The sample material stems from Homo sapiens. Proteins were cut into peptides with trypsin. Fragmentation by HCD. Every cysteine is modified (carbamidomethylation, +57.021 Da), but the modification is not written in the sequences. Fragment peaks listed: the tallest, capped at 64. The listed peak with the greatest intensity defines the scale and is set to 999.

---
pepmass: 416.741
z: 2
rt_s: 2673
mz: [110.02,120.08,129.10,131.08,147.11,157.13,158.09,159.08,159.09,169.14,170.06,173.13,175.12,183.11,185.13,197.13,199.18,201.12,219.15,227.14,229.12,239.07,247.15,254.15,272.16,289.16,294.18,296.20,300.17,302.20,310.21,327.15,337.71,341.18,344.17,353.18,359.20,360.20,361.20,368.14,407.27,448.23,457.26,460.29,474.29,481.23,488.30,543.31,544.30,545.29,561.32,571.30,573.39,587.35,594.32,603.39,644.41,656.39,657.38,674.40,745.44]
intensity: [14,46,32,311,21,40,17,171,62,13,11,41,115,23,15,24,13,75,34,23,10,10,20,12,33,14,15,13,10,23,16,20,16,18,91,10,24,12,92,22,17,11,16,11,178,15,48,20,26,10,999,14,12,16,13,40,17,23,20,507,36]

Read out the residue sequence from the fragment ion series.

Neutral mass 831.467 Da (precursor m/z 416.741, 2+).

y ions, from the C-terminus, starting at water plus a proton (19.018):
y1 175.12: +156.10 = R
y2 361.20: +186.08 = W
y3 474.29: +113.09 = L/I
y4 561.32: +87.03 = S
y5 674.40: +113.08 = L/I
y6 745.44: +71.04 = A
Subtracting the last y ion from MH+: 87.03 = S

The b-ion series, read from the N-terminus, with a start of 1.007 (one proton):
b2 159.08: +158.07 = tentatively A + S, or G + T, order unknown
b3 272.16: +113.08 = L/I

The match is the peptide SAISLWR. Its calculated mass is 831.460 Da. Caveat: nothing in these steps tells L from I.

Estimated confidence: 99%
Matched peaks: 131.08 a2, 157.13 internal AI-CO, 158.09 y1-NH3, 159.08 b2, 159.09 imm(W), 173.13 internal IS-CO, 175.12 y1, 183.11 internal IS-H2O, 185.13 internal AI, 201.12 internal IS, 254.15 b3-H2O, 272.16 b3, 300.17 internal LW, 337.71 y5^2+, 341.18 b4-H2O, 344.17 y2-NH3, 361.20 y2, 457.26 y3-NH3, 474.29 y3, 543.31 y4-H2O, 544.30 y4-NH3, 561.32 y4, 656.39 y5-H2O, 657.38 y5-NH3, 674.40 y5, 745.44 y6